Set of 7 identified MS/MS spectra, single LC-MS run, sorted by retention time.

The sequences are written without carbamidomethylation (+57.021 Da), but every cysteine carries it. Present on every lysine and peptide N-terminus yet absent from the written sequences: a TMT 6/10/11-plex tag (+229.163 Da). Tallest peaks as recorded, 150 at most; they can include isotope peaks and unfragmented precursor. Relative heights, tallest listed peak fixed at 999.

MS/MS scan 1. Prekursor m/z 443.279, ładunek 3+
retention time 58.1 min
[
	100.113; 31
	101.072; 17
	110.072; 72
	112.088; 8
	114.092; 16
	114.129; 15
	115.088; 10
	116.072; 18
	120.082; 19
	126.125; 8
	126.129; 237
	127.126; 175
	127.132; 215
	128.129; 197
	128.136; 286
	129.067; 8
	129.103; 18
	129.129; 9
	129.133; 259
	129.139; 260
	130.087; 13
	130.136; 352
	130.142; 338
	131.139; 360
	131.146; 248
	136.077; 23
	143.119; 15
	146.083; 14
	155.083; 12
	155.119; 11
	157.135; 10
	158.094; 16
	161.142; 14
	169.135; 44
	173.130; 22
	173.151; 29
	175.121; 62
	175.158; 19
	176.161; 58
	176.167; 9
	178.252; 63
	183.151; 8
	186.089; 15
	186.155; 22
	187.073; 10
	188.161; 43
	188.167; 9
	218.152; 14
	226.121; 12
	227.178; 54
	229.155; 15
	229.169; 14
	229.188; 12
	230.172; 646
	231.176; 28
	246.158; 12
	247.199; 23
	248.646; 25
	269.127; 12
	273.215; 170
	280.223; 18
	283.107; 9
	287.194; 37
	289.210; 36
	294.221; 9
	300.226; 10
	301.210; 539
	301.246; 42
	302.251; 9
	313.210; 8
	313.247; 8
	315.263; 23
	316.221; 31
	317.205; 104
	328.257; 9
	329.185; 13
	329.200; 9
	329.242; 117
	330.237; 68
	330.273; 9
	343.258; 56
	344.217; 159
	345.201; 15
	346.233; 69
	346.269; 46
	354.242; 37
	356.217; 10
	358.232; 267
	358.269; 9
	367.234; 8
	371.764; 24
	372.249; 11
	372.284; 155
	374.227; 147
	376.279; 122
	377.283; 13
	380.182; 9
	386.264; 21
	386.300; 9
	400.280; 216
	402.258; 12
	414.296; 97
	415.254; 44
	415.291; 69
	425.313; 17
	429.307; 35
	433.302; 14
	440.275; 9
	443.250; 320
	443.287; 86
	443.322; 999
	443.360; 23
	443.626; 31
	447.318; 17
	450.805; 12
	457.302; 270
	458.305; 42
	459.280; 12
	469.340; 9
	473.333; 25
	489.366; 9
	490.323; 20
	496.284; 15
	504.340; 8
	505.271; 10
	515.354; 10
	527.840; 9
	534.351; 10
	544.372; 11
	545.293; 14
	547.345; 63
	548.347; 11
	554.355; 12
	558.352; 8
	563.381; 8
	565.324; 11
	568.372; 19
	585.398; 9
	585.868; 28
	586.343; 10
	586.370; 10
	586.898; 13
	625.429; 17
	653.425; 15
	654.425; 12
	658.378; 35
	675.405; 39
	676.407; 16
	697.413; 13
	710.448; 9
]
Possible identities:
1. VQPVQGNK (prob. 99%)
Formula: C53[13C]8H104N14[15N]2O16
Calculated monoisotopic mass: 1326.8025 Da
Intensity explained: 46%
Measured neutral mass: 1326.815 Da
Order not shown by the fragments: none
Peak assignments:
101.072: imm(Q)
126.125: reporter
126.129: reporter
127.126: reporter
127.132: reporter
128.129: reporter
128.136: reporter
129.129: reporter
129.133: reporter
129.139: reporter
130.136: reporter
130.142: reporter
131.139: reporter
131.146: reporter
230.172: cleaved tag
231.176: cleaved tag+i
301.246: a1
302.251: a1+i
329.242: b1
358.269: y1-18
376.279: y1
377.283: y1+i
429.307: a2
440.275: b2-17
457.302: b2
458.305: b2+i
490.323: y2
547.345: y3
548.347: y3+i
554.355: b3
625.429: a4
653.425: b4
654.425: b4+i
658.378: y4-17
675.405: y4
676.407: y4+i

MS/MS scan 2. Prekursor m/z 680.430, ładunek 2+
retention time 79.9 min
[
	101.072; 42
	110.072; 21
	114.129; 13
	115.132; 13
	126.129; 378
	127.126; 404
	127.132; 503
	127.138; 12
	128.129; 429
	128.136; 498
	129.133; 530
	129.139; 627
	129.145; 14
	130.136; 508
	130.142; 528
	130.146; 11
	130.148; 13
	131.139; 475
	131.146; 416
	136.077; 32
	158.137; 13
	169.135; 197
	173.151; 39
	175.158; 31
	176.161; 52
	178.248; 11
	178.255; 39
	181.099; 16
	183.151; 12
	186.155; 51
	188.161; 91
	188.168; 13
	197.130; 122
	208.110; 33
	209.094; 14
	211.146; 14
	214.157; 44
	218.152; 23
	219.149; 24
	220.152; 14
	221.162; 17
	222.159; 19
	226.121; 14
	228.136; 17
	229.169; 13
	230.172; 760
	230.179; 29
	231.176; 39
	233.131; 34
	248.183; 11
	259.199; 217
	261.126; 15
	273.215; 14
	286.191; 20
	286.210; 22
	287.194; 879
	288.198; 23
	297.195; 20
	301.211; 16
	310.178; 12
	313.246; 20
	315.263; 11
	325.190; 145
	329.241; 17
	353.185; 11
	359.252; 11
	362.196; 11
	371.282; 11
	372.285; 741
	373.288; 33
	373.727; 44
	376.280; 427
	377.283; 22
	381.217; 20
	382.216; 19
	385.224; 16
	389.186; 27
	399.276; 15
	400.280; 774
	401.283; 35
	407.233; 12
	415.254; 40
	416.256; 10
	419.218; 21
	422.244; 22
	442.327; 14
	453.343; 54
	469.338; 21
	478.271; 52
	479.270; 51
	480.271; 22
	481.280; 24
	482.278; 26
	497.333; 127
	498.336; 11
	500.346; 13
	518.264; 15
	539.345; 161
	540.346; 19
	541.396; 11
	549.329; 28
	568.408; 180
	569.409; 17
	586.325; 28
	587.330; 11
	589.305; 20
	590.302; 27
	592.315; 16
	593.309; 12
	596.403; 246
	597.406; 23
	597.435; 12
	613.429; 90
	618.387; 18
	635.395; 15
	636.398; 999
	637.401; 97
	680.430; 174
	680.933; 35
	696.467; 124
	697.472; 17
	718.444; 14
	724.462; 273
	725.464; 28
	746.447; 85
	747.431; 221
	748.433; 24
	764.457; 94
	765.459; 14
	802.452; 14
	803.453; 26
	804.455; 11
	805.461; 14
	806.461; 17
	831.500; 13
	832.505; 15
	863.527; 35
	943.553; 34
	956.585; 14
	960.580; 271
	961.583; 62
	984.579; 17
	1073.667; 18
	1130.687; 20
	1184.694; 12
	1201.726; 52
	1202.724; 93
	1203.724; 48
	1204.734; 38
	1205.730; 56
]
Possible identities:
1. GLPVQPYK (prob. 99%)
Formula: C59[13C]8H108N12[15N]2O15
Calculated monoisotopic mass: 1358.8328 Da
Intensity explained: 87%
Measured neutral mass: 1358.845 Da
Order not shown by the fragments: none
Peak assignments:
101.072: imm(Q)
126.129: reporter
127.126: reporter
127.132: reporter
127.138: reporter
128.129: reporter
128.136: reporter
129.133: reporter
129.139: reporter
129.145: reporter
130.136: reporter
130.142: reporter
130.146: reporter
130.148: reporter
131.139: reporter
131.146: reporter
136.077: imm(Y)
169.135: internal-PV-28
183.151: internal-LP-28
197.130: internal-PV
211.146: internal-LP
226.121: internal-QP
228.136: internal-VQ
230.172: cleaved tag
231.176: cleaved tag+i
233.131: internal-PY-28
259.199: a1
261.126: internal-PY
287.194: b1
288.198: b1+i
325.190: internal-PVQ
359.252: y1-17
372.285: a2
373.288: a2+i
376.280: y1
377.283: y1+i
389.186: internal-QPY
400.280: b2
401.283: b2+i
422.244: internal-PVQP
469.338: a3
497.333: b3
498.336: b3+i
539.345: y2
540.346: y2+i
568.408: a4
569.409: a4+i
596.403: b4
597.406: b4+i
618.387: y3-18
636.398: y3
637.401: y3+i
680.430: p^2
680.933: p^2+i
696.467: a5
697.472: a5+i
724.462: b5
725.464: b5+i
746.447: y4-18
747.431: y4-17
748.433: y4-17+i
764.457: y4
765.459: y4+i
863.527: y5
943.553: y6-17
956.585: a7
960.580: y6
961.583: y6+i
984.579: b7
1073.667: y7

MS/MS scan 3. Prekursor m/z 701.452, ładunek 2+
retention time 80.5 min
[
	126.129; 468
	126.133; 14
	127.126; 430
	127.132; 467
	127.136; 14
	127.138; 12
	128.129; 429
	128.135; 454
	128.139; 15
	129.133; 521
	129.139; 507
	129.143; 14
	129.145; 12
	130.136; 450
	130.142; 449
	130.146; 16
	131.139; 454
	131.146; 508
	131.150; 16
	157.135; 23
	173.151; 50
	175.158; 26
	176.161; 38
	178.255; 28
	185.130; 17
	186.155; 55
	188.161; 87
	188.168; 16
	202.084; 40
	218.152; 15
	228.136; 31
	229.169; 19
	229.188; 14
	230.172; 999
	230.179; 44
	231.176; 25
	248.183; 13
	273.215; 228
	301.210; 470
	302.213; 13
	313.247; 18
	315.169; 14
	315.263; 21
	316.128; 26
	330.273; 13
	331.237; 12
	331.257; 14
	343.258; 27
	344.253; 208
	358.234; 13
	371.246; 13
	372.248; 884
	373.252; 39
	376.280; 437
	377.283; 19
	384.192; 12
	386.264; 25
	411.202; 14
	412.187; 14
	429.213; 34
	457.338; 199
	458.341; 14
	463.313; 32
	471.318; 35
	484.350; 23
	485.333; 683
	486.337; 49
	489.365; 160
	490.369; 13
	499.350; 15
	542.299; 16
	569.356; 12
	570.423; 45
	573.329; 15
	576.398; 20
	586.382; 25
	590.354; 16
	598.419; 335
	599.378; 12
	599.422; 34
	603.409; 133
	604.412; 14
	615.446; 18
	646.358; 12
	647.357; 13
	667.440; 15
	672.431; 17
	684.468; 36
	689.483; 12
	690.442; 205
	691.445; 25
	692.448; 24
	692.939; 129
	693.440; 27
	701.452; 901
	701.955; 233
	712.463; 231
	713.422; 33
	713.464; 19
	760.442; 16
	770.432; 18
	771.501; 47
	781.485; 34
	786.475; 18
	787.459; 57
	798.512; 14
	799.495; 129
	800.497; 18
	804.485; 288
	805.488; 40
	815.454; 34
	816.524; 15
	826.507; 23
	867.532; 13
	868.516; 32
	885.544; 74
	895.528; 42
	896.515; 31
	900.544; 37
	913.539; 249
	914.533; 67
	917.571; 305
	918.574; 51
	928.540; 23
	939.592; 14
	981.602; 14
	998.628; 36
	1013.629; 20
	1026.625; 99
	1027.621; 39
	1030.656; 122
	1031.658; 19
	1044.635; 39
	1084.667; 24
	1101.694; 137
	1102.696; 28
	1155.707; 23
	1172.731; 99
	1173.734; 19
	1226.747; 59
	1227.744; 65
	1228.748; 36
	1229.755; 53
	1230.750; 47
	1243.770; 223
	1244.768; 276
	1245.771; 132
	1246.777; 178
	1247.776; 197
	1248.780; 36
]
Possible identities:
1. LQQNLISK (prob. 90%)
Formula: C57[13C]8H114N14[15N]2O17
Calculated monoisotopic mass: 1400.8757 Da
Intensity explained: 50%
Measured neutral mass: 1400.889 Da
Order not shown by the fragments: none
Peak assignments:
126.129: reporter
126.133: reporter
127.126: reporter
127.132: reporter
127.136: reporter
127.138: reporter
128.129: reporter
128.135: reporter
128.139: reporter
129.133: reporter
129.139: reporter
129.143: reporter
129.145: reporter
130.136: reporter
130.142: reporter
130.146: reporter
131.139: reporter
131.146: reporter
131.150: reporter
230.172: cleaved tag
231.176: cleaved tag+i
315.263: a1
343.258: b1
376.280: y1
377.283: y1+i
463.313: y2
471.318: b2
576.398: y3
599.378: b3
689.483: y4
692.939: p-17^2
693.440: p-17^2+i
701.452: p^2
701.955: p^2+i
713.422: b4
798.512: a5
826.507: b5
939.592: b6
998.628: a7
1026.625: b7
1027.621: b7+i

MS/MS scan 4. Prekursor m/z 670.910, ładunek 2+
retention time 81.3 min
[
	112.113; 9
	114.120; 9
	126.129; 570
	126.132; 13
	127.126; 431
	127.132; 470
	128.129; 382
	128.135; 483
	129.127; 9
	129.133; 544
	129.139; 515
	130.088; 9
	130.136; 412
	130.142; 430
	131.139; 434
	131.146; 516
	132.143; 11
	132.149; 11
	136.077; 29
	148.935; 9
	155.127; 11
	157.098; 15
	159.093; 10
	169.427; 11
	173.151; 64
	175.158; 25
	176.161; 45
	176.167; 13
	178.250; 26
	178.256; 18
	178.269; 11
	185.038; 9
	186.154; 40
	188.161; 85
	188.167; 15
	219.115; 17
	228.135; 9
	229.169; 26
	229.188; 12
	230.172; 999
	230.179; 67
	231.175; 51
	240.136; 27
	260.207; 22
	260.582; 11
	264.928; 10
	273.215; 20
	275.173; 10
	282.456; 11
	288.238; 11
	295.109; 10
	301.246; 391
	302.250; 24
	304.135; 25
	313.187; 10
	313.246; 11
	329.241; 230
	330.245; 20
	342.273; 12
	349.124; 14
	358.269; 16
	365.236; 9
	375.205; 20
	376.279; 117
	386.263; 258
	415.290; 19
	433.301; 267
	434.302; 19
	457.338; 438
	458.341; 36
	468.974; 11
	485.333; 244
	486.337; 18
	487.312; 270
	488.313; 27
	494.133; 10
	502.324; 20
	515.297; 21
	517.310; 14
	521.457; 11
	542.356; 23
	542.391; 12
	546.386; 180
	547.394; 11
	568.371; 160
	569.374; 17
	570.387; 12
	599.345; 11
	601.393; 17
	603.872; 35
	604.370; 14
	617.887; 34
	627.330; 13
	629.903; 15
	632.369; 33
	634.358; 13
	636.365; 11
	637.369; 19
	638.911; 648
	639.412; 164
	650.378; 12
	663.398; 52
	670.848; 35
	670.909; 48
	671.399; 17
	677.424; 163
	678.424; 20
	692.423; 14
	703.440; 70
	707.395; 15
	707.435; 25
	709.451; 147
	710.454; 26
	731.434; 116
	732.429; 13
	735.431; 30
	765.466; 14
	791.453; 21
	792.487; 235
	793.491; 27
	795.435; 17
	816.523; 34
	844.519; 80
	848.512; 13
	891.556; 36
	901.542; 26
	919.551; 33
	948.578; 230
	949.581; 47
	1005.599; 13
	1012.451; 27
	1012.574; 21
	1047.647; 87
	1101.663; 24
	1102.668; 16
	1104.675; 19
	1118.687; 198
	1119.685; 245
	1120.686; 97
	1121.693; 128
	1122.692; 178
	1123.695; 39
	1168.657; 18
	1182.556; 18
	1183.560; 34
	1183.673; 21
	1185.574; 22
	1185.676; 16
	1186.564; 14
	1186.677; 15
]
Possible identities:
1. VGVM[+15.9949]YLGK (prob. 99%)
Formula: C56[13C]8H107N11[15N]2O15S
Calculated monoisotopic mass: 1339.7939 Da
Intensity explained: 77%
Measured neutral mass: 1339.805 Da
Order not shown by the fragments: none
Peak assignments:
126.129: reporter
126.132: reporter
127.126: reporter
127.132: reporter
128.129: reporter
128.135: reporter
129.127: reporter
129.133: reporter
129.139: reporter
130.136: reporter
130.142: reporter
131.139: reporter
131.146: reporter
132.143: reporter+i
132.149: reporter+i
136.077: imm(Y)
230.172: cleaved tag
231.175: cleaved tag+i
301.246: a1
302.250: a1+i
304.135: internal-GVM[+15.9949]
329.241: b1
330.245: b1+i
358.269: a2
376.279: y1
386.263: b2
415.290: y2-18
433.301: y2
434.302: y2+i
457.338: a3
458.341: a3+i
485.333: b3
486.337: b3+i
546.386: y3
547.394: y3+i
568.371: b4-64
569.374: b4-64+i
604.370: a4
632.369: b4
638.911: p-64^2
639.412: p-64^2+i
670.909: p^2
692.423: y4-17
709.451: y4
710.454: y4+i
731.434: b5-64
792.487: y5-64
793.491: y5-64+i
795.435: b5
844.519: b6-64
891.556: y6-64
901.542: b7-64
948.578: y7-64
949.581: y7-64+i
1012.574: y7

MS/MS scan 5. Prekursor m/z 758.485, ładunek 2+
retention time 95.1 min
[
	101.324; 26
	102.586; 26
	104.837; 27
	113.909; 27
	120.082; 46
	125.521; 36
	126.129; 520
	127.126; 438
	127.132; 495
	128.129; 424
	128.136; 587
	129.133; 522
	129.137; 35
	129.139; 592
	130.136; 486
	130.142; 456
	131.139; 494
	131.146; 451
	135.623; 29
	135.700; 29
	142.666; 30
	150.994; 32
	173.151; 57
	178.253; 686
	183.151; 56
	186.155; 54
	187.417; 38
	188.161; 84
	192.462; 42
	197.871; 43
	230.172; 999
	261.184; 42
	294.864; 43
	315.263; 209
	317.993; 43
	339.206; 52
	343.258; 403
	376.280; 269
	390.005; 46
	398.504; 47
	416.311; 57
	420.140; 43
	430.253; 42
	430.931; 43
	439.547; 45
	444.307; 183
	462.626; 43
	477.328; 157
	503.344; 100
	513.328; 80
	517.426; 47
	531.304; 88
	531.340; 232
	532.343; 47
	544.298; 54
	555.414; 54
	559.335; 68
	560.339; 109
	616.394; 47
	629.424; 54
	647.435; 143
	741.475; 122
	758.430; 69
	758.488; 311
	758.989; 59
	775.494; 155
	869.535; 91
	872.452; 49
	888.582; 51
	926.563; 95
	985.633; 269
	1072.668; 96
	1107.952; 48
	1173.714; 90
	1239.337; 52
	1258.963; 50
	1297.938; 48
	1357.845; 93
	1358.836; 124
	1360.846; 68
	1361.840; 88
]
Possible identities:
1. LTSPLQGLTK (prob. 99%)
Formula: C63[13C]8H124N14[15N]2O19
Calculated monoisotopic mass: 1514.9438 Da
Intensity explained: 77%
Measured neutral mass: 1514.955 Da
Order not shown by the fragments: none
Peak assignments:
126.129: reporter
127.126: reporter
127.132: reporter
128.129: reporter
128.136: reporter
129.133: reporter
129.137: reporter
129.139: reporter
130.136: reporter
130.142: reporter
131.139: reporter
131.146: reporter
230.172: cleaved tag
315.263: a1
339.206: internal-PLQ
343.258: b1
376.280: y1
416.311: a2
444.307: b2
477.328: y2
503.344: a3
513.328: b3-18
531.340: b3
532.343: b3+i
629.424: y4-18
647.435: y4
741.475: b5
758.488: p^2
758.989: p^2+i
775.494: y5
869.535: b6
888.582: y6
926.563: b7
985.633: y7
1072.668: y8
1173.714: y9

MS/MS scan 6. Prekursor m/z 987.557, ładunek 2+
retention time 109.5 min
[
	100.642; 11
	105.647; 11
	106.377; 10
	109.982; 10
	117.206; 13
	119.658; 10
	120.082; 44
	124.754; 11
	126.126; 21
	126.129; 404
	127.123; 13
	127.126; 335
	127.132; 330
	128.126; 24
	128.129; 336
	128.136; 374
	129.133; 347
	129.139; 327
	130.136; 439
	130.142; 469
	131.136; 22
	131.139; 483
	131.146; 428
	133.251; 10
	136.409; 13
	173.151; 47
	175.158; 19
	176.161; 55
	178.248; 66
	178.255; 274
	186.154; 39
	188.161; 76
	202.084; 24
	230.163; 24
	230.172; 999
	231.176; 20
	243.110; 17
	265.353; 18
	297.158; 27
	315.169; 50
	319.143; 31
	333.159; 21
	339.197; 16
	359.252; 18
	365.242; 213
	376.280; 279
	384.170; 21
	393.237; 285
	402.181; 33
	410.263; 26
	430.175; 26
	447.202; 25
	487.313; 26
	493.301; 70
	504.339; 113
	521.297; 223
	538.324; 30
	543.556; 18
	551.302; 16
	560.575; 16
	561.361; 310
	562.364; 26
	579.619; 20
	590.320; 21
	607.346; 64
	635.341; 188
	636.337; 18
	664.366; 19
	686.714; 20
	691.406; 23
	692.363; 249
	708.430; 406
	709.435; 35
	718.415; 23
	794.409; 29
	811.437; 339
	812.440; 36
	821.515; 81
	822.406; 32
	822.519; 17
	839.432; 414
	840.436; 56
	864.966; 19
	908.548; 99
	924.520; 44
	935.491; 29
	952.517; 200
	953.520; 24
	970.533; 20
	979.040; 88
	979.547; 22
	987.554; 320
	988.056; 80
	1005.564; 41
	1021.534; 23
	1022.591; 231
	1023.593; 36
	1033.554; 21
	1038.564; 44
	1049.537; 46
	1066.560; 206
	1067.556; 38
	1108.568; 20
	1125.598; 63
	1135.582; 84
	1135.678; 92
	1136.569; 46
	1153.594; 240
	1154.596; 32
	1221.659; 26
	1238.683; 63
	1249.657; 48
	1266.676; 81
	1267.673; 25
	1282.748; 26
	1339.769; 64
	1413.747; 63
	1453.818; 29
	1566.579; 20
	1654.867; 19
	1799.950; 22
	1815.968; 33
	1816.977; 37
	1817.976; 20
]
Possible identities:
1. YQNGFINSIFGQK (prob. 99%)
Formula: C86[13C]8H142N20[15N]2O24
Calculated monoisotopic mass: 1973.0776 Da
Intensity explained: 90%
Measured neutral mass: 1973.099 Da
Order not shown by the fragments: none
Peak assignments:
120.082: imm(F)
126.126: reporter
126.129: reporter
127.123: reporter
127.126: reporter
127.132: reporter
128.126: reporter
128.129: reporter
128.136: reporter
129.133: reporter
129.139: reporter
130.136: reporter
130.142: reporter
131.136: reporter
131.139: reporter
131.146: reporter
202.084: internal-NS
230.172: cleaved tag
231.176: cleaved tag+i
243.110: internal-QN
297.158: internal-INS-18
315.169: internal-INS
319.143: internal-NGF
333.159: internal-FGQ
359.252: y1-17
365.242: a1
376.280: y1
393.237: b1
447.202: internal-QNGF
487.313: y2-17
493.301: a2
504.339: y2
521.297: b2
561.361: y3
562.364: y3+i
607.346: a3
635.341: b3
664.366: a4
691.406: y4-17
692.363: b4
708.430: y4
709.435: y4+i
811.437: a5
812.440: a5+i
821.515: y5
822.406: b5-17
822.519: y5+i
839.432: b5
840.436: b5+i
908.548: y6
924.520: a6
935.491: b6-17
952.517: b6
953.520: b6+i
979.040: p-17^2
979.547: p-17^2+i
987.554: p^2
988.056: p^2+i
1005.564: y7-17
1022.591: y7
1023.593: y7+i
1038.564: a7
1049.537: b7-17
1066.560: b7
1067.556: b7+i
1125.598: a8
1135.582: b8-18
1135.678: y8
1136.569: b8-17
1153.594: b8
1154.596: b8+i
1238.683: a9
1249.657: b9-17
1266.676: b9
1267.673: b9+i
1282.748: y9
1339.769: y10
1413.747: b10
1453.818: y11

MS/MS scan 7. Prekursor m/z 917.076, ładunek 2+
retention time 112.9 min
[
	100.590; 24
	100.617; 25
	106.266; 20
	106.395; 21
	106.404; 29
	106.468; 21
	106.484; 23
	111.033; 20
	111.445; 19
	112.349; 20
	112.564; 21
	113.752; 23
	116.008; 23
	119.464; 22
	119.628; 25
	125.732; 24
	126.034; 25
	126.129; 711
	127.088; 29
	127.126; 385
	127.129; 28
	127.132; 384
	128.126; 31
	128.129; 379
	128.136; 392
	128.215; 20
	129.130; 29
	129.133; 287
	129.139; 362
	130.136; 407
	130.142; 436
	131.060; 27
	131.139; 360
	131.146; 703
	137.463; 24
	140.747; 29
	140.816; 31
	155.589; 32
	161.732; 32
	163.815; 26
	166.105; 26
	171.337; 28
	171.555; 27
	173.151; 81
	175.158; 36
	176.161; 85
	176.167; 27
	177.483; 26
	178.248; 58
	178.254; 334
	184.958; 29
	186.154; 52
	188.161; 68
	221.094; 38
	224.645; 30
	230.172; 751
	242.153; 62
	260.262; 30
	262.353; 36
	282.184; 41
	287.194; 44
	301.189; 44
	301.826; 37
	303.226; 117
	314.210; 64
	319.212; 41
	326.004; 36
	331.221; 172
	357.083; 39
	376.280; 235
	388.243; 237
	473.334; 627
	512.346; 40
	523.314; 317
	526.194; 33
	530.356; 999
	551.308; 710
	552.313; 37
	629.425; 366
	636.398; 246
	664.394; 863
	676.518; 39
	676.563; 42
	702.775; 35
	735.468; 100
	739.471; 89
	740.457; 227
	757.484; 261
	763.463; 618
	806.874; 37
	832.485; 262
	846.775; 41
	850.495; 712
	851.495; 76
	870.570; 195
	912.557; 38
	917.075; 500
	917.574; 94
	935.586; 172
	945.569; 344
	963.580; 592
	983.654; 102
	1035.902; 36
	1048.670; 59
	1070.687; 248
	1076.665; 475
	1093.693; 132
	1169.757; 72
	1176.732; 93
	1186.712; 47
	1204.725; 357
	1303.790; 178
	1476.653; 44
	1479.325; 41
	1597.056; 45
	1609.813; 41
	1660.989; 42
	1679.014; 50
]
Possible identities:
1. TGYLVSLIQVGPK (prob. 99%)
Formula: C80[13C]8H147N17[15N]2O22
Calculated monoisotopic mass: 1832.1177 Da
Intensity explained: 86%
Measured neutral mass: 1832.137 Da
Order not shown by the fragments: none
Peak assignments:
126.129: reporter
127.126: reporter
127.129: reporter
127.132: reporter
128.126: reporter
128.129: reporter
128.136: reporter
129.130: reporter
129.133: reporter
129.139: reporter
130.136: reporter
130.142: reporter
131.139: reporter
131.146: reporter
221.094: internal-GY
230.172: cleaved tag
242.153: internal-IQ
303.226: a1
314.210: internal-SLI
331.221: b1
376.280: y1
388.243: b2
473.334: y2
512.346: y3-18
523.314: a3
530.356: y3
551.308: b3
552.313: b3+i
629.425: y4
636.398: a4
664.394: b4
735.468: a5
740.457: y5-17
757.484: y5
763.463: b5
832.485: b6-18
850.495: b6
851.495: b6+i
870.570: y6
917.075: p^2
917.574: p^2+i
935.586: a7
945.569: b7-18
963.580: b7
983.654: y7
1048.670: a8
1070.687: y8
1076.665: b8
1169.757: y9
1176.732: a9
1186.712: b9-18
1204.725: b9
1303.790: b10

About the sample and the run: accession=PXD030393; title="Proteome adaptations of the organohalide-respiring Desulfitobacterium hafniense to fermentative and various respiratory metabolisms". Sample organism: Desulfitobacterium hafniense DCB-2. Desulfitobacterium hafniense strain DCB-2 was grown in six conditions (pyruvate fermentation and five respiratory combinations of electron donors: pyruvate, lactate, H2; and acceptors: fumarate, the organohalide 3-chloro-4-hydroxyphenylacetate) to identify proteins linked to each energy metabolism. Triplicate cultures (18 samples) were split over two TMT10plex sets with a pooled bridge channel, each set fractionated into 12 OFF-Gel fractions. The sample: strain: DCB-2; material: cells; extract: OFF-Gel peptide fraction; fraction: 12. The sample was digested using trypsin. For these measurements the instrument was Orbitrap Fusion Lumos and fragmentation was done by HCD.